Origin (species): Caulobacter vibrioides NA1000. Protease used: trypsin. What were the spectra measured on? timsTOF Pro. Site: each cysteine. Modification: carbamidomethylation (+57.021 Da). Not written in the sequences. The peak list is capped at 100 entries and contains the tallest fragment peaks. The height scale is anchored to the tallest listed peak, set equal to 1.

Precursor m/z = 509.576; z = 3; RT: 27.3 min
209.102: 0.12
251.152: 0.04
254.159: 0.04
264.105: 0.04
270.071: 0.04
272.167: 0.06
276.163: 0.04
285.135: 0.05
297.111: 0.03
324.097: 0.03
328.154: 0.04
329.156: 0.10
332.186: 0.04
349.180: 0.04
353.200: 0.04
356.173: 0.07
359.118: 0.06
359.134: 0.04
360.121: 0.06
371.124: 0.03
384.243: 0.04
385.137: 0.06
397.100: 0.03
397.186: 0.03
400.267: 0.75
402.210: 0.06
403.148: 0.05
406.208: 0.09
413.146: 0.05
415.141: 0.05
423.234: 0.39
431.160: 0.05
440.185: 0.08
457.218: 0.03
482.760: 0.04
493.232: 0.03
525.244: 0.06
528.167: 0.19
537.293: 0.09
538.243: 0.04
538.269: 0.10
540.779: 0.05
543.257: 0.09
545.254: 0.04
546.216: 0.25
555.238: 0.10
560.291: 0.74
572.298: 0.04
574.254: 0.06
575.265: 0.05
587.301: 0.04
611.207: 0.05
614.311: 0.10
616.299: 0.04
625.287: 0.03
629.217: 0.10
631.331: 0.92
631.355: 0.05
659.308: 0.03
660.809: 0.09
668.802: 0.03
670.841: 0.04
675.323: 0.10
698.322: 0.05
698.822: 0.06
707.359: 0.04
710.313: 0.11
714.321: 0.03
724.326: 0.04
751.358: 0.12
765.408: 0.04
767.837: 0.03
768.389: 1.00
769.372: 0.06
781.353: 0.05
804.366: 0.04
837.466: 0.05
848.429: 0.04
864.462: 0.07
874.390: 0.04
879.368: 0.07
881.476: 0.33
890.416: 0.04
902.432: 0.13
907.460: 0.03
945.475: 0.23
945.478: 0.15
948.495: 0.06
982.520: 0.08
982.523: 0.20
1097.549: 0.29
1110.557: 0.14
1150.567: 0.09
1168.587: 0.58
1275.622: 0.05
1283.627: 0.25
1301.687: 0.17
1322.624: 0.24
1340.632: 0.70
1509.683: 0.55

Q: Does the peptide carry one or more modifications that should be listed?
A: Modifications to report: none.

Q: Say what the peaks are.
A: 276.163: y2, 423.234: y3, 560.291: y4, 631.331: y5, 768.389: y6, 881.476: y7, 982.520: y8, 1097.549: y9, 1168.587: y10, 1340.632: y12, 359.134: b3, 406.208: y3-NH3, 614.311: y5-NH3, 751.358: y6-NH3, 482.760: y8-H2O^2, 1150.567: y10-H2O, 1322.624: y12-H2O, 209.102: HA internal, 251.152: LH internal, 285.135: HF internal, 356.173: AHF internal, 359.118: GDAD internal, 403.148: DADT internal, 457.218: AHFT internal, 493.232: HAHF internal

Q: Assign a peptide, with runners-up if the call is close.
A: WGDADTLHAHFTR - 0.99

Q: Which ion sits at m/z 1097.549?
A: m/z 1097.549 is assigned as y9, that is, the last 9 residues (DTLHAHFTR), charge 1+.